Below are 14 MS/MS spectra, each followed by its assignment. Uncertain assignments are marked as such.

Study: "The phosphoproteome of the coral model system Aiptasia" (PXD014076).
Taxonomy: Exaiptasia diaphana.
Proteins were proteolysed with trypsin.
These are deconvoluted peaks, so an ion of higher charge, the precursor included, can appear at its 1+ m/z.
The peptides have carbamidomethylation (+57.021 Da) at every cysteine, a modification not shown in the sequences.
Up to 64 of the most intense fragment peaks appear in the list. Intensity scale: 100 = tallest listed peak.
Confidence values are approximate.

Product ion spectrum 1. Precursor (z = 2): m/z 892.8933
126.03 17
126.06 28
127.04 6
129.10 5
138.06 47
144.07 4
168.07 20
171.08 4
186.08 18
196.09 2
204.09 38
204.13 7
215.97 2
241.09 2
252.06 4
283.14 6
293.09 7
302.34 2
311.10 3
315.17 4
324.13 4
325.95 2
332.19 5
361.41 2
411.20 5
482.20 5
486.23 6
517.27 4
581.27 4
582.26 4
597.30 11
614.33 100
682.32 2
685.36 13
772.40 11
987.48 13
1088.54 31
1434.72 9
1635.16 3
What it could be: {"SASGNT(+79.97)VTSQSAPGQQGK": "low", "SAS(+79.97)GNTVTSQSAPGQQGK": "very low", "S(+79.97)ASGNTVTSQSAPGQQGK": "very low"}
Neutral mass: 1783.772 Da
What each peak is (top candidate): 204.13 y(2), 332.19 y(3), 517.27 y(5), 614.33 y(6), 685.36 y(7), 772.40 y(8), 987.48 y(10), 1088.54 y(11), 129.10 y(1)-H2O, 315.17 y(3)-NH3, 597.30 y(6)-NH3, 283.14 internal PGQ, 411.20 internal PGQQ

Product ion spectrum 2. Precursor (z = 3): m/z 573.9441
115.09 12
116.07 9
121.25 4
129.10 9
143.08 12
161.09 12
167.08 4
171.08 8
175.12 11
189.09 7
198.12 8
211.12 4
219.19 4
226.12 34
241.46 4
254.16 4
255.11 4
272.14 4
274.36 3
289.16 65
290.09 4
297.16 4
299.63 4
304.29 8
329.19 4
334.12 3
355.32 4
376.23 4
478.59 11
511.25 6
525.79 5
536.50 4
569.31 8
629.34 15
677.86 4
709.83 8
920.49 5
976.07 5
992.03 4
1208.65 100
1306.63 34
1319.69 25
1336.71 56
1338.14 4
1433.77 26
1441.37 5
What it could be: {"TSPQASPVRS(+79.97)PKDNR": "high", "TSPQAS(+79.97)PVRSPKDNR": "very low"}
Precursor mass error: +0.2 ppm
Share of listed intensity explained: 69%
Neutral mass: 1718.810 Da
What each peak is (top candidate): 175.12 y(1), 289.16 y(2), 629.34 y(5), 1306.63 y(11), 511.25 y(13)^3, 189.09 b(2), 272.14 y(2)-NH3, 525.79 y(9)-H3PO4^2, 569.31 y(10)-H3PO4^2, 1208.65 y(11)-H3PO4, 1336.71 y(12)-H3PO4, 1433.77 y(13)-H3PO4, 171.08 b(2)-H2O, 161.09 a(2), 198.12 internal PQ-CO, 226.12 internal PQ, 297.16 internal PQA

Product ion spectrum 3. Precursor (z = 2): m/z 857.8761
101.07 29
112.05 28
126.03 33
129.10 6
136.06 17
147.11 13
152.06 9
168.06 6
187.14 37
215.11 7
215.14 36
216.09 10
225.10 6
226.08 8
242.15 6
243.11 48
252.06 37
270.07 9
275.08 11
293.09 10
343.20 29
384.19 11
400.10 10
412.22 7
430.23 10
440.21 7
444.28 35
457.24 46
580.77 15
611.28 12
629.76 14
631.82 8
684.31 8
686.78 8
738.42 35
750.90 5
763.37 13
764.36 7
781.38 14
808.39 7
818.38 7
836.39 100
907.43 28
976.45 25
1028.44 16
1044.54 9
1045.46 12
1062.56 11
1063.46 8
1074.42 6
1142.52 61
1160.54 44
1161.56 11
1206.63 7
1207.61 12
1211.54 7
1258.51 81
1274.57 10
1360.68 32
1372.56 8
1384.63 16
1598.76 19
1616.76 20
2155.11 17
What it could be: {"TLQNPSS(+79.97)APQS(+79.97)PSLK": "very high"}
Precursor mass error: +0.0 ppm
Share of listed intensity explained: 57%
Neutral mass: 1713.738 Da
What each peak is: 147.11 y(1), 444.28 y(4), 611.28 y(5), 836.39 y(7), 907.43 y(8), 1074.42 y(9), 1258.51 y(11), 629.76 y(11)^2, 1372.56 y(12), 686.78 y(12)^2, 215.14 b(2), 343.20 b(3), 457.24 b(4), 129.10 y(1)-H2O, 738.42 y(7)-H3PO4, 818.38 y(7)-H2O, 976.45 y(9)-H3PO4, 1160.54 y(11)-H3PO4, 580.77 y(11)-H3PO4^2, 1274.57 y(12)-H3PO4, 440.21 b(4)-NH3, 781.38 b(8)-H3PO4, 187.14 a(2), 215.11 internal QN-CO, 242.15 internal LQ, 243.11 internal QN, 101.07 imm. Q

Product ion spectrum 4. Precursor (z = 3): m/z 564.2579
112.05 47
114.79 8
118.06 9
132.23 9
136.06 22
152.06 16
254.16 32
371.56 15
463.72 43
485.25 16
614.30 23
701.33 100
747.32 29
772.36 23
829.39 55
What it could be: {"RPS(+79.97)ISSGPGASEYFR": "low", "RPSIS(+79.97)SGPGASEYFR": "low", "RPSISS(+79.97)GPGASEYFR": "very low"}
Neutral mass: 1689.752 Da
What each peak is (top candidate): 485.25 y(3), 614.30 y(4), 701.33 y(5), 772.36 y(6), 829.39 y(7), 463.72 y(8)^2, 254.16 b(2), 747.32 b(7)-H2O

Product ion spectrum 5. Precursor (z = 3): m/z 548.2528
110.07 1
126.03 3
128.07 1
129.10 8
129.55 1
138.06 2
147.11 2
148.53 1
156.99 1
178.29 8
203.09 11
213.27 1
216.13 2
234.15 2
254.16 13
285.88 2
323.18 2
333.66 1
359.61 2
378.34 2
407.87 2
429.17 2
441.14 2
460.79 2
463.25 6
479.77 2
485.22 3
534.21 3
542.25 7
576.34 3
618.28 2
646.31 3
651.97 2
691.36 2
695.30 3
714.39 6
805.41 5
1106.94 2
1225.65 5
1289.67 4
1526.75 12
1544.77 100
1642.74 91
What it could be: {"RPS(+79.97)SSKDNDITQSK": "low", "RPSS(+79.97)SKDNDITQSK": "very low", "RPSSS(+79.97)KDNDITQSK": "very low"}
Neutral mass: 1641.737 Da
What each peak is (top candidate): 147.11 y(1), 234.15 y(2), 463.25 y(4), 576.34 y(5), 691.36 y(6), 805.41 y(7), 695.30 y(12)^2, 254.16 b(2), 534.21 b(9)^2, 129.10 y(1)-H2O, 216.13 y(2)-H2O, 646.31 y(12)-H3PO4^2, 323.18 b(3)-H3PO4, 485.22 b(9)-H3PO4^2, 542.25 prec-H2O^3, 1642.74 prec

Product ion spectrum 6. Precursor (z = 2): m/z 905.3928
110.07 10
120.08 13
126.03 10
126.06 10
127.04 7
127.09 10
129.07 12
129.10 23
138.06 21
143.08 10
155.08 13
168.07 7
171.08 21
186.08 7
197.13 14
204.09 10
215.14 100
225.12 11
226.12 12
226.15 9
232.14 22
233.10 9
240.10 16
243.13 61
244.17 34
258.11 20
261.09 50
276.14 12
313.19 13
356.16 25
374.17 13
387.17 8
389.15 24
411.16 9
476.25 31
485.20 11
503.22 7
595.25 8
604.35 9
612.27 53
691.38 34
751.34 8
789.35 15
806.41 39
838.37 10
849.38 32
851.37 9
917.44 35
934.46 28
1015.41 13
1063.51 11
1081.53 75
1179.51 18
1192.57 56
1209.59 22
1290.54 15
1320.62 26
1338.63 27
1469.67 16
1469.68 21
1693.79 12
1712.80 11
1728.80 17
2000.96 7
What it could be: {"EIMEQFQDSKYS(+79.97)PK": "very high"}
Precursor mass error: +1.0 ppm
Share of listed intensity explained: 61%
Neutral mass: 1808.771 Da
What each peak is: 244.17 y(2), 411.16 y(3), 789.35 y(6), 1179.51 y(9), 243.13 b(2), 374.17 b(3), 503.22 b(4), 129.10 y(1)-H2O, 226.15 y(2)-H2O, 313.19 y(3)-H3PO4, 476.25 y(4)-H3PO4, 604.35 y(5)-H3PO4, 691.38 y(6)-H3PO4, 806.41 y(7)-H3PO4, 934.46 y(8)-H3PO4, 1015.41 y(8)-NH3, 1081.53 y(9)-H3PO4, 1209.59 y(10)-H3PO4, 1290.54 y(10)-NH3, 1338.63 y(11)-H3PO4, 1469.67 y(12)-H3PO4, 225.12 b(2)-H2O, 356.16 b(3)-H2O, 485.20 b(4)-H2O, 215.14 a(2), 233.10 internal ME-CO, 240.10 internal EQ-H2O, 258.11 internal EQ, 261.09 internal ME, 276.14 internal QF, 389.15 internal MEQ, 120.08 imm. F

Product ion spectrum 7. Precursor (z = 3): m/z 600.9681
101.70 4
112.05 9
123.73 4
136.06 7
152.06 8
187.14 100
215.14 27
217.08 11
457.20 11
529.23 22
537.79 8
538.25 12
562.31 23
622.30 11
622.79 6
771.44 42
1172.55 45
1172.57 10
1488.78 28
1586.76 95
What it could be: {"TLTIEAPHS(+79.97)PPTLSTR": "high"}
Precursor mass error: +0.3 ppm
Share of listed intensity explained: 76%
Neutral mass: 1799.882 Da
What each peak is: 771.44 y(7), 538.25 y(9)^2, 1172.55 y(10), 622.30 y(11)^2, 1586.76 y(14), 215.14 b(2), 537.79 y(10)-H3PO4^2, 1488.78 y(14)-H3PO4, 187.14 a(2)

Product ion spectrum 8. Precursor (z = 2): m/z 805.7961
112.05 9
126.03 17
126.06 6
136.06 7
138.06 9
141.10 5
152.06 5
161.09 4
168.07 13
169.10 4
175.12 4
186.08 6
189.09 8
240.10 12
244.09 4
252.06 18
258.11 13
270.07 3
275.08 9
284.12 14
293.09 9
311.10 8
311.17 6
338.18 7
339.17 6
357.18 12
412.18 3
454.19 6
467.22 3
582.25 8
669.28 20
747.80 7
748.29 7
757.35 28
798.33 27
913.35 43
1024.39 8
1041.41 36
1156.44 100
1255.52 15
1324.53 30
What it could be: {"STS(+79.97)VDQDESDEYR": "very high"}
Precursor mass error: -0.3 ppm
Share of listed intensity explained: 61%
Neutral mass: 1609.578 Da
What each peak is: 175.12 y(1), 338.18 y(2), 467.22 y(3), 582.25 y(4), 669.28 y(5), 798.33 y(6), 913.35 y(7), 1041.41 y(8), 1156.44 y(9), 1255.52 y(10), 189.09 b(2), 1024.39 y(8)-NH3, 1324.53 y(11)-H3PO4, 258.11 b(3)-H3PO4, 357.18 b(4)-H3PO4, 161.09 a(2), 244.09 internal DQ

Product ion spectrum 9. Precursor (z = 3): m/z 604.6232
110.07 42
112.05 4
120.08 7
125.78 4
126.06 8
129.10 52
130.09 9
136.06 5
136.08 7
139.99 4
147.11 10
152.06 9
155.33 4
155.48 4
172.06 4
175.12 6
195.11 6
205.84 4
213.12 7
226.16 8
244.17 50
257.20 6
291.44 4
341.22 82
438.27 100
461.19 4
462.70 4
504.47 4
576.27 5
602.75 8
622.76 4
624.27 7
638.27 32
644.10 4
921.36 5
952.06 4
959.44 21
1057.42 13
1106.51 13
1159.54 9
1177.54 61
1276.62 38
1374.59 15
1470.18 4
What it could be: {"KKS(+79.97)MSYHDFAVPPPK": "low", "KKSMS(+79.97)YHDFAVPPPK": "low"}
Neutral mass: 1810.848 Da
What each peak is (top candidate): 147.11 y(1), 244.17 y(2), 341.22 y(3), 438.27 y(4), 257.20 b(2), 129.10 b(2)^2, 1057.42 b(8), 602.75 b(9)^2, 638.27 b(10)^2, 1374.59 b(11), 130.09 y(1)-NH3, 226.16 y(2)-H2O, 959.44 b(8)-H3PO4, 1106.51 b(9)-H3PO4, 1177.54 b(10)-H3PO4, 1276.62 b(11)-H3PO4, 195.11 internal PP, 110.07 imm. H, 120.08 imm. F, 136.08 imm. Y

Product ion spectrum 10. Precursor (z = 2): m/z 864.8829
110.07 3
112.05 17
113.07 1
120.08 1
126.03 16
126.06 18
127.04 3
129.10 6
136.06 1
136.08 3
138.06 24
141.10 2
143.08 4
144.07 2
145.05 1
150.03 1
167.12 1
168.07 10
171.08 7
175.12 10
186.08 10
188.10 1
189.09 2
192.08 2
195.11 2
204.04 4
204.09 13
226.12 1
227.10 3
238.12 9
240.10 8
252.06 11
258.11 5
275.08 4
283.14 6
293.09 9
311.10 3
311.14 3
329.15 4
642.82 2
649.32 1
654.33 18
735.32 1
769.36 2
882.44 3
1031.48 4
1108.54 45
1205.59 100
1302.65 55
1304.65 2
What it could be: {"STS(+79.97)APPPELDHNLDR": "low", "S(+79.97)TSAPPPELDHNLDR": "very low", "ST(+79.97)SAPPPELDHNLDR": "very low"}
Neutral mass: 1727.751 Da
What each peak is (top candidate): 175.12 y(1), 654.33 y(5), 769.36 y(6), 882.44 y(7), 1108.54 y(9), 1205.59 y(10), 1302.65 y(11), 189.09 b(2), 642.82 y(11)-H2O^2, 171.08 b(2)-H2O, 258.11 b(3)-H3PO4, 329.15 b(4)-H3PO4, 167.12 internal PP-CO, 195.11 internal PP, 227.10 internal PE, 649.32 internal PPPELD, 110.07 imm. H

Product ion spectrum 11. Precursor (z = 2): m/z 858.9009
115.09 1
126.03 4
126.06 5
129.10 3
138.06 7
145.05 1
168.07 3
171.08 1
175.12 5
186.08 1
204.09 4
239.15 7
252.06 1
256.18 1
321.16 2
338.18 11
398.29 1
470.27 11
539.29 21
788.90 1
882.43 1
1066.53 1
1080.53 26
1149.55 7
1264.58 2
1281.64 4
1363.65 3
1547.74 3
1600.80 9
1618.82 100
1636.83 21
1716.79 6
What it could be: {"VRVDS(+79.97)PTTQVSEYR": "very high"}
Precursor mass error: -0.4 ppm
Share of listed intensity explained: 39%
Neutral mass: 1715.787 Da
What each peak is: 175.12 y(1), 338.18 y(2), 882.43 y(7), 1080.53 y(9), 256.18 b(2), 470.27 b(4), 321.16 y(2)-NH3, 1149.55 y(10)-H3PO4, 1264.58 y(11)-H3PO4, 1363.65 y(12)-H3PO4, 239.15 b(2)-NH3, 539.29 b(5)-H3PO4, 1281.64 b(12)-H3PO4, 1716.79 prec

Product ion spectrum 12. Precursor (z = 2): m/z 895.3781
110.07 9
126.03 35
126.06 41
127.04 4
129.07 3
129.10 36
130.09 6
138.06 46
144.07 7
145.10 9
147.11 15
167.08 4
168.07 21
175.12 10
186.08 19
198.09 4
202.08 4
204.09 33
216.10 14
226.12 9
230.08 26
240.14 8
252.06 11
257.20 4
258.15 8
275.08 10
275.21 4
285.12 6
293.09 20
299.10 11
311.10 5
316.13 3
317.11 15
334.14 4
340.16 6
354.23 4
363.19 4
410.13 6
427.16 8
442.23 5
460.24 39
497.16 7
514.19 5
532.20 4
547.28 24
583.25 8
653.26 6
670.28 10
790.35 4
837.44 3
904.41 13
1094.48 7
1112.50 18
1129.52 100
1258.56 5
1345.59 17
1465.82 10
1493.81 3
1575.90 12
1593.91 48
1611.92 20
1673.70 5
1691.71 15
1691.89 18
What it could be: {"DNSQSEPQNNESPSEK": "very high"}
Precursor mass error: +1.0 ppm
Share of listed intensity explained: 44%
Neutral mass: 1788.742 Da
What each peak is: 147.11 y(1), 363.19 y(3), 460.24 y(4), 547.28 y(5), 790.35 y(7), 904.41 y(8), 1129.52 y(10), 1258.56 y(11), 1345.59 y(12), 230.08 b(2), 317.11 b(3), 532.20 b(5), 129.10 y(1)-H2O, 130.09 y(1)-NH3, 258.15 y(2)-H2O, 442.23 y(4)-H2O, 1112.50 y(10)-NH3, 299.10 b(3)-H2O, 427.16 b(4)-H2O, 514.19 b(5)-H2O, 202.08 a(2), 340.16 internal PQN, 583.25 internal PQNNE, 670.28 internal PQNNES

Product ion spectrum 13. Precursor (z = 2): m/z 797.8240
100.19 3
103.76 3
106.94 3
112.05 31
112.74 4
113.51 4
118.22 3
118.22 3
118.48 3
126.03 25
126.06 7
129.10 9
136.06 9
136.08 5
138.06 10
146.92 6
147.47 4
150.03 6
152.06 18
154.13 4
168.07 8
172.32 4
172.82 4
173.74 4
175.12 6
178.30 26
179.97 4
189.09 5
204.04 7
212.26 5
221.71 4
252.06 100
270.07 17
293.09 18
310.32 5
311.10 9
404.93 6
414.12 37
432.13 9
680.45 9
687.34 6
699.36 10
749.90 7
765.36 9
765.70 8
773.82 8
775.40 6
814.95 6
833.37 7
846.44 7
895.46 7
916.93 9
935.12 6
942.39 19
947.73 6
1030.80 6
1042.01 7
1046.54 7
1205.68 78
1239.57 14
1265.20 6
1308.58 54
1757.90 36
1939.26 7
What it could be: {"STS(+79.97)PSIS(+79.97)PSLSTDR": "high"}
Precursor mass error: +0.6 ppm
Share of listed intensity explained: 13%
Neutral mass: 1593.633 Da
What each peak is: 175.12 y(1), 775.40 y(7), 942.39 y(8), 1239.57 y(11), 189.09 b(2), 1308.58 y(12)-H3PO4

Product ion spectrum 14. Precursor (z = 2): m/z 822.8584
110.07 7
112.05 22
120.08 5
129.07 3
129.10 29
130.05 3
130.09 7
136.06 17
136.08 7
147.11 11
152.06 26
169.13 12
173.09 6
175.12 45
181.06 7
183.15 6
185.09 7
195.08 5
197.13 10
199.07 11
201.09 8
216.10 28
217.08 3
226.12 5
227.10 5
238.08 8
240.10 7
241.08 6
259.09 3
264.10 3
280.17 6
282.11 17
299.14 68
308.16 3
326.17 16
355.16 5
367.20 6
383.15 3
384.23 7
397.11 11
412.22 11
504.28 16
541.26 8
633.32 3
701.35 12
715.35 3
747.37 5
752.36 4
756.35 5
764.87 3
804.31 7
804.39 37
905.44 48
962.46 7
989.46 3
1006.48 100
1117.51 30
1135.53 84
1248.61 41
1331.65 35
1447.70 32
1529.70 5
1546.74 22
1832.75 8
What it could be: {"SQT(+79.97)LETTGNETLDR": "very high"}
Precursor mass error: -1.0 ppm
Share of listed intensity explained: 59%
Neutral mass: 1643.702 Da
What each peak is: 175.12 y(1), 504.28 y(4), 633.32 y(5), 747.37 y(6), 804.39 y(7), 905.44 y(8), 1006.48 y(9), 1135.53 y(10), 1248.61 y(11), 216.10 b(2), 397.11 b(3), 989.46 y(9)-NH3, 1117.51 y(10)-H2O, 1331.65 y(12)-H3PO4, 199.07 b(2)-NH3, 299.14 b(3)-H3PO4, 412.22 b(4)-H3PO4, 541.26 b(5)-H3PO4